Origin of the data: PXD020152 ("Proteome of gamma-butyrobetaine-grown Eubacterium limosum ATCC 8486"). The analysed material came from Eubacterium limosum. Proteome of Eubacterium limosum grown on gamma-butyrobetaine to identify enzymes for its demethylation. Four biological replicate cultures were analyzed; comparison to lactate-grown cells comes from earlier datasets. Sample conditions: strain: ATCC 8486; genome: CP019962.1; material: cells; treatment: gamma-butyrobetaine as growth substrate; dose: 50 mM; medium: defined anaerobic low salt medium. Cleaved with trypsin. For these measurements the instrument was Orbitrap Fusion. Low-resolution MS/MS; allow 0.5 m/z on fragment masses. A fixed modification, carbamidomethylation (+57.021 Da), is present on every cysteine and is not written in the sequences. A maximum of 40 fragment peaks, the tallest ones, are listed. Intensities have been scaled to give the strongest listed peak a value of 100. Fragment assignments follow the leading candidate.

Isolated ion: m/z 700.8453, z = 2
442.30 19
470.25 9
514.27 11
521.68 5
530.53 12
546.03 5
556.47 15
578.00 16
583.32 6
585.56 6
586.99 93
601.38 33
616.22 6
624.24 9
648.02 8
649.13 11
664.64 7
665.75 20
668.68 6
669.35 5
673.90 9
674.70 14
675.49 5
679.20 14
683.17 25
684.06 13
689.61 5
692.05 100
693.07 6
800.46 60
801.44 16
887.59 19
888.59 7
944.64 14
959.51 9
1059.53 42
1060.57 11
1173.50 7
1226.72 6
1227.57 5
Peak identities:
442.30: y4
514.27: b5
530.53: y10^2+
556.47: y5
578.00: y11-H2O^2+
583.32: b6-H2O
586.99: y11^2+
601.38: b6
692.05: precursor-H2O^2+
800.46: y7
801.44: y7 isotope
887.59: y8
888.59: y8 isotope
944.64: y9
959.51: b9
1059.53: y10
1060.57: y10 isotope
1226.72: b12
1227.57: b12 isotope
Potential peptides:
1. LDIN[+0.9840]GSPM[+15.9949]NPVAR	confident
Modifications: deamidation on N4 and oxidation on M8 | Molecular formula: C58H97N17O21S | Precursor mass error: -0.4 ppm | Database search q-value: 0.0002 | Precursor neutral mass: 1399.676 Da